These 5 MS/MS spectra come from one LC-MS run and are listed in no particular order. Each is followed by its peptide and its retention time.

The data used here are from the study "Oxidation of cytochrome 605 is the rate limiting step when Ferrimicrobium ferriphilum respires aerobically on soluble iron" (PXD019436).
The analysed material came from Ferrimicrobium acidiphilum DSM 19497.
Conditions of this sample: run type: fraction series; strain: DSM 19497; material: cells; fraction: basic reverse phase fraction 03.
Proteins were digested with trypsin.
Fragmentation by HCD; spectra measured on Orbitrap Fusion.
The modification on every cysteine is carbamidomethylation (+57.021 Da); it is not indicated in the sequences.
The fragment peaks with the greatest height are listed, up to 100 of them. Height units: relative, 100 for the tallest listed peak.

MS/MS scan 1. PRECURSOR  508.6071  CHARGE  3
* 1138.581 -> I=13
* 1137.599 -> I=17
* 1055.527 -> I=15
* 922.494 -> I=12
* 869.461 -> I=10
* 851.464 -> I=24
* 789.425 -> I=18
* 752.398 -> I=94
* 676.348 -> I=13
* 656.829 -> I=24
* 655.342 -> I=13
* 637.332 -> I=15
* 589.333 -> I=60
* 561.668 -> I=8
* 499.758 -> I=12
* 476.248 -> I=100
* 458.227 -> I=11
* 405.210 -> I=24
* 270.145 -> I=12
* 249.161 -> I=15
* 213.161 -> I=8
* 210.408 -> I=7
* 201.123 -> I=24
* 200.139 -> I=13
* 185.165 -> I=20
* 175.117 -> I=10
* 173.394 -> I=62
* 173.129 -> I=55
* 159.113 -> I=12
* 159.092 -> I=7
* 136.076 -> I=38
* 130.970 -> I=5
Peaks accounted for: 175.12 y1 +R; 405.21 y3 +TE; 476.25 y4 +A; 589.33 y5 +L; 752.40 y6 +Y; 851.46 y7 +V; 922.49 y8 +A; 1137.60 y11 +GGT; 201.12 b2 +SL; 458.23 y4-18; 270.15 b3-18; 655.34 b8-18; 173.13 a2; 136.08 imm(Y)
ID: SLSVGGTAVYLATER (0.99)
RT: 36.0 min

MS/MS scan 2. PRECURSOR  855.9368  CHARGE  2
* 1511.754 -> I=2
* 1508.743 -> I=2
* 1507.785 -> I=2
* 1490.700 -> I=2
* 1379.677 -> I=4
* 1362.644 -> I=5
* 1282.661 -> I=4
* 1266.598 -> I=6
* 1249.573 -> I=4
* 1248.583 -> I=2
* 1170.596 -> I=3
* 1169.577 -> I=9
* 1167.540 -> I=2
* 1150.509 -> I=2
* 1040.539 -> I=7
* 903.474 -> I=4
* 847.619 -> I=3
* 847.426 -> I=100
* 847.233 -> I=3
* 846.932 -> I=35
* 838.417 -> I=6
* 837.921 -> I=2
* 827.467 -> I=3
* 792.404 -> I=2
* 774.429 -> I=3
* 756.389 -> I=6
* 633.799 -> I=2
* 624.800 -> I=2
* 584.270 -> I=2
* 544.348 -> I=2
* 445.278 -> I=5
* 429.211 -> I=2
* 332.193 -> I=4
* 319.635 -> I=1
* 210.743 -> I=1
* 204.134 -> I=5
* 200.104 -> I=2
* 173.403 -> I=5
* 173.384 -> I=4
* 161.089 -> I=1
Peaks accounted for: 204.13 y2 +GK; 332.19 y3 +Q; 445.28 y4 +L; 544.35 y5 +V; 774.43 y7 +TE; 903.47 y8 +E; 1040.54 y9 +H; 1169.58 y10 +E; 1282.66 y11 +I; 1511.75 y13 +TQ; 756.39 y13(2+); 200.10 b2 +QA; 429.21 b4 +TQ; 1167.54 b10; 584.27 b10(2+); 1266.60 b11 +V; 633.80 b11(2+); 1379.68 b12 +L; 1150.51 b10-17; 1248.58 b11-18; 1249.57 b11-17; 624.80 b11-18(2+); 1362.64 b12-17; 1490.70 b13-17; 846.93 p-18(2+); 847.43 p-17(2+)
ID: QATQIEHETEVLQGK (0.99)
RT: 26.7 min

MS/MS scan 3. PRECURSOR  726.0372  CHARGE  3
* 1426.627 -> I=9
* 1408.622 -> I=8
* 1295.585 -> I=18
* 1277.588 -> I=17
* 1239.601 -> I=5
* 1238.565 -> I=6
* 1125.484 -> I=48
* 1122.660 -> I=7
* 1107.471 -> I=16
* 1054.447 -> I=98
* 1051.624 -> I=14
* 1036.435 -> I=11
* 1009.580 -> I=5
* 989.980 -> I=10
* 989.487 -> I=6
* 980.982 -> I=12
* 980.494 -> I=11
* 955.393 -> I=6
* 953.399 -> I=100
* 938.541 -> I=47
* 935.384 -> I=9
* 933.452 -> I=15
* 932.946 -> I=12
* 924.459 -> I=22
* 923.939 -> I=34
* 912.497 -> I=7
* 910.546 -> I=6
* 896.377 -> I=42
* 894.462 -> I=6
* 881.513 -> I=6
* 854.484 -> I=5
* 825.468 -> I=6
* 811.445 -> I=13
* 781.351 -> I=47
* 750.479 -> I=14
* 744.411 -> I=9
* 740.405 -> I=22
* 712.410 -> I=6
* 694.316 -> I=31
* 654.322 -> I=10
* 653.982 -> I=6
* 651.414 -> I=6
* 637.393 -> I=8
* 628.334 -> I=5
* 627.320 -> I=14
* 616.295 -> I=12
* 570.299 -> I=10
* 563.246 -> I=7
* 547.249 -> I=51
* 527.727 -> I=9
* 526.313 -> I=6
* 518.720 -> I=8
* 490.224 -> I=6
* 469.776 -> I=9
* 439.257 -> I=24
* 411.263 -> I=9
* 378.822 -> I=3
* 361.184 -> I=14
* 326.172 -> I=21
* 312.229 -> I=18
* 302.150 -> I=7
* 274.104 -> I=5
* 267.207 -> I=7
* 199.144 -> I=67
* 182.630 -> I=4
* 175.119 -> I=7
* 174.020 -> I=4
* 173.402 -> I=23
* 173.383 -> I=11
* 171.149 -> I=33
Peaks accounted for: 175.12 y1 +R; 361.18 y3 +GE; 490.22 y4 +E; 547.25 y5 +G; 694.32 y6 +F; 781.35 y7 +S; 896.38 y8 +D; 953.40 y9 +G; 1054.45 y10 +T; 527.73 y10(2+); 1125.48 y11 +A; 563.25 y11(2+); 1238.57 y12 +L; 1295.59 y13 +G; 1426.63 y14 +M; 932.95 y18(2+); 989.49 y19(2+) +L; 199.14 b2 +VV; 312.23 b3 +L; 637.39 b6 +PLD; 750.48 b7 +I; 881.51 b8 +M; 938.54 b9 +G; 1051.62 b10 +L; 1122.66 b11 +A; 935.38 y9-18; 1036.44 y10-18; 518.72 y10-18(2+); 1107.47 y11-18; 1277.59 y13-18; 1408.62 y14-18; 923.94 y18-18(2+); 980.98 y19-17(2+); 171.15 a2; 910.55 a9; 274.10 internal TGD; 326.17 internal PLD; 439.26 internal LPLD; 570.30 internal PLDIM; 627.32 internal PLDIMG; 933.45 y18(2+)+i; 989.98 y19(2+)+i
ID: VVLPLDIMGLATGDSFGEGER (0.99)
RT: 50.8 min

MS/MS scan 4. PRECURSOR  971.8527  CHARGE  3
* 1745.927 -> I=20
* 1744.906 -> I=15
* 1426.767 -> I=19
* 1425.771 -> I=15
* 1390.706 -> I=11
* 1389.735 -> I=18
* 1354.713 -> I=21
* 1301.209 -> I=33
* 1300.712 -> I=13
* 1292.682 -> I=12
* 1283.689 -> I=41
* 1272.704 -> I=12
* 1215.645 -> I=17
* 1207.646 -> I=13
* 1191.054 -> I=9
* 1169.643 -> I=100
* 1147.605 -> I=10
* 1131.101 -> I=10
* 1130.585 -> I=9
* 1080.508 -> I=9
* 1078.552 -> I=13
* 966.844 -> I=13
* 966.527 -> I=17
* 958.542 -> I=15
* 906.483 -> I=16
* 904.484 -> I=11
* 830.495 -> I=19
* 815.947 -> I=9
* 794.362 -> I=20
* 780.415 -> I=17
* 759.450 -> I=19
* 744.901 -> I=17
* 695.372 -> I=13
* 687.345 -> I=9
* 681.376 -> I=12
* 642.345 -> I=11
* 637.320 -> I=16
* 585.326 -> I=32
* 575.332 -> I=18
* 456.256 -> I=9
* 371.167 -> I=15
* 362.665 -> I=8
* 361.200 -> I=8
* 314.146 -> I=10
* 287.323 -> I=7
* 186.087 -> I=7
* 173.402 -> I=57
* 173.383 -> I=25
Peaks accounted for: 361.20 y2 +WR; 575.33 y4 +TL; 759.45 y6 +AI; 830.50 y7 +A; 958.54 y8 +Q; 1169.64 y10 +PN; 585.33 y10(2+); 1283.69 y11 +N; 642.35 y11(2+); 1354.71 y12 +A; 1425.77 y13 +A; 1130.59 y22(2+); 1215.65 y24(2+) +GI; 1300.71 y26(2+) +GI; 186.09 b2 +NA; 314.15 b3 +Q; 371.17 b4 +G; 1389.74 b15; 695.37 b15(2+); 744.90 b16(2+) +V; 780.42 b17(2+) +A; 815.95 b18(2+) +A; 1744.91 b19 +N; 1078.55 y21-17(2+); 637.32 b7-17; 1301.21 y26(2+)+i; 1426.77 y13+i
ID: NAQGIGISNGGHALVVAANPNQAAITLWR (0.99)
RT: 39.6 min

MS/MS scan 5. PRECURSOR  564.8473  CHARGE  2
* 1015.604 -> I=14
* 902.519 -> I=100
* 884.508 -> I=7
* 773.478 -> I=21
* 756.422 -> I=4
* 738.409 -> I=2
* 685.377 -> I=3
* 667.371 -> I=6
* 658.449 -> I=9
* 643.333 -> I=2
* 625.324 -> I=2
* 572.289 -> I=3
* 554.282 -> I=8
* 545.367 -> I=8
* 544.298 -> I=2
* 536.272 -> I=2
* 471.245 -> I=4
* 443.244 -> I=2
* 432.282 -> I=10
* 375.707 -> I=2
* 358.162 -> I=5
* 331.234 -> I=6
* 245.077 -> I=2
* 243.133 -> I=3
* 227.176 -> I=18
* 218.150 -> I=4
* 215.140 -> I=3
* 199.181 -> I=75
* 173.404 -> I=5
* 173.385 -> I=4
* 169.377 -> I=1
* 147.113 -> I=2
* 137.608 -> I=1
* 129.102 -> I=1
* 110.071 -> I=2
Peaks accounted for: 147.11 y1 +K; 218.15 y2 +A; 331.23 y3 +L; 432.28 y4 +T; 545.37 y5 +L; 658.45 y6 +L; 773.48 y7 +D; 902.52 y8 +E; 1015.60 y9 +I; 227.18 b2 +LI; 471.25 b4 +ED; 129.10 y1-18; 884.51 y8-18; 199.18 a2; 215.14 internal LT; 243.13 internal IE; 245.08 internal ED; 358.16 internal IED
ID: LIEDLLTLAK (0.99)
RT: 41.9 min